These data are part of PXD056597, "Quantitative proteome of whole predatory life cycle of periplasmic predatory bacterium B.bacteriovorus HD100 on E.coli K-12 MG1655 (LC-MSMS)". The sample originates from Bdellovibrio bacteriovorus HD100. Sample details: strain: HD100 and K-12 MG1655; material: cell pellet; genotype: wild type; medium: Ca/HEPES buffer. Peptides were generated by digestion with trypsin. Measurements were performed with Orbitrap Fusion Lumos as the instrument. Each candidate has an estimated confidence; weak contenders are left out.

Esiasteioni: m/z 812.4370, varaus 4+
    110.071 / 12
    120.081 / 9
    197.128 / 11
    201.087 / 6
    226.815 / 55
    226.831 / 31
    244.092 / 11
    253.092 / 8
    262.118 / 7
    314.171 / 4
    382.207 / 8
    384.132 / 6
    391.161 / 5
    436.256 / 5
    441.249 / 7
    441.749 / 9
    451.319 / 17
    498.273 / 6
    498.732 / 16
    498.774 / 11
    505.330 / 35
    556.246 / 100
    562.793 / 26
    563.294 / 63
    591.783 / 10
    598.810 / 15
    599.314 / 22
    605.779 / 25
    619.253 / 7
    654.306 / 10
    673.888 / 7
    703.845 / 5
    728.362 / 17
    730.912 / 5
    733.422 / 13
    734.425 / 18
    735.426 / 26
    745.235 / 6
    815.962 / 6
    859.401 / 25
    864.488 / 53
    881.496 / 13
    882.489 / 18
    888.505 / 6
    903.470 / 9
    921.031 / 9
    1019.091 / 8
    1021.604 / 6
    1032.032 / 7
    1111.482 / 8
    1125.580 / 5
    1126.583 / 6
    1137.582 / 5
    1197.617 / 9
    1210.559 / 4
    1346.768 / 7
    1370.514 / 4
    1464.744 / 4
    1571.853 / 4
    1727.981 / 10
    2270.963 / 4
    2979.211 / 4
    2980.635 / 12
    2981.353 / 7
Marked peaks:
1021.604 y5
1346.768 y8
673.888 y8(2+)
730.912 y9(2+)
815.962 y11(2+)
1727.981 y12
864.488 y12(2+)
921.031 y13(2+)
1019.091 y15(2+)
436.256 b1
599.314 b2
728.362 b3
859.401 b4
498.732 b5(2+)
1111.482 b6
556.246 b6(2+)
1210.559 b7
605.779 b7(2+)
654.306 b8(2+)
703.845 b9(2+)
382.207 internal-PGLN
384.132 internal-MHD
110.071 imm. H
Call: [TMTpro]-MYEMHDVPVLPGLNPLDEVWK[TMTpro]R
Reliability: secure, 99%
PTMs: a TMTpro tag on the N-terminus and a TMTpro tag on K21
Molecular formula: C136[13C]14H234N32[15N]4O39S2
Theoretical neutral mass: 3245.7226 Da
Explained intensity: 41%
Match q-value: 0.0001
From protein: histidine kinase (Bd1657, Q6MMH4)
Observed mass: 3245.719 Da
Order taken from the database: G12-L13, P15-D17, E18-R22